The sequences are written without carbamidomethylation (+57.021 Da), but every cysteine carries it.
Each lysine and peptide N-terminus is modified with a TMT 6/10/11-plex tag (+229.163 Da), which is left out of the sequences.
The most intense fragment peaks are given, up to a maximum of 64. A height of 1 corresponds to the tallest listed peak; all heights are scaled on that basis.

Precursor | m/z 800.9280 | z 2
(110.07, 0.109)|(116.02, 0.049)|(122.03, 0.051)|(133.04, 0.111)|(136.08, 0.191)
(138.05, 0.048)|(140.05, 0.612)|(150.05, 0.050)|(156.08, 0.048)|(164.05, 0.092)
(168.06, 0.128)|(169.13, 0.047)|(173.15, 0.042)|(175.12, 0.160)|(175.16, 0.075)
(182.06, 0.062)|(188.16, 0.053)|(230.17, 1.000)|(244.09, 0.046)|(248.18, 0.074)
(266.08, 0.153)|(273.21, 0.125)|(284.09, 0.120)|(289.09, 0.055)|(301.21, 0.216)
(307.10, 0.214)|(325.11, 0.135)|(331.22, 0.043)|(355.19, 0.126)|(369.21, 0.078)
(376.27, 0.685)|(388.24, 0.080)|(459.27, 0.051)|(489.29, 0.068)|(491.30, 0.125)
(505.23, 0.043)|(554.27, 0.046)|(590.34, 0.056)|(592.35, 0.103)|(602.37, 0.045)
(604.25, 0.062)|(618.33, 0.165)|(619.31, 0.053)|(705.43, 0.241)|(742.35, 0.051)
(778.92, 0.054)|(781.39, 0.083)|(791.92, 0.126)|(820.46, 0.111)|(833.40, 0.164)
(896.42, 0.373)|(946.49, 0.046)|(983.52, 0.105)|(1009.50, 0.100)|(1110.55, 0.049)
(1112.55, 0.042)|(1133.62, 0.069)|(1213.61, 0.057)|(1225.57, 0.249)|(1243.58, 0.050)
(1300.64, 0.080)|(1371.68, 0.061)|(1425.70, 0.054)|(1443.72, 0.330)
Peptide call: ASTEYDLTDK, probability 99%
Modifications: only the fixed ones; Elemental formula: C64[13C]8H115N13[15N]2O25; Precursor error: +1.1 ppm; Matched intensity: 53%; Bonds covered: 9 of 9; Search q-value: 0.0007; Source protein: 60S ribosomal protein L3 (NEMVEDRAFT_v1g237519, A7SU78); Position in protein: 304-313; Protein's organism: Nematostella vectensis; Neutral mass: 1599.841 Da; Peptide ends: one end was not made by the enzyme; Order not fixed by the main ion series: none
What each peak is: y1 (376.27), y2 (491.30), y3 (592.35), y4 (705.43), y5 (820.46), y6 (983.52), y7 (1112.55), y8 (1213.61), y9 (1300.64), b1 (301.21), b2 (388.24), b3 (489.29), b4 (618.33), b5 (781.39), b6 (896.42), b7 (1009.50), b8 (1110.55), b9 (1225.57), a1 (273.21), a4 (590.34), precursor-H2O++ (791.92), imm(Y) (136.08), intact tag (230.17)

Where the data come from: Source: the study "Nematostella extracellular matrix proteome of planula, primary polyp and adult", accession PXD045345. Biological source: Nematostella vectensis. Recorded for this sample: material: decellularized mesoglea (extracellular matrix). Protein digestion was performed with trypsin. The measurements were made on Q Exactive.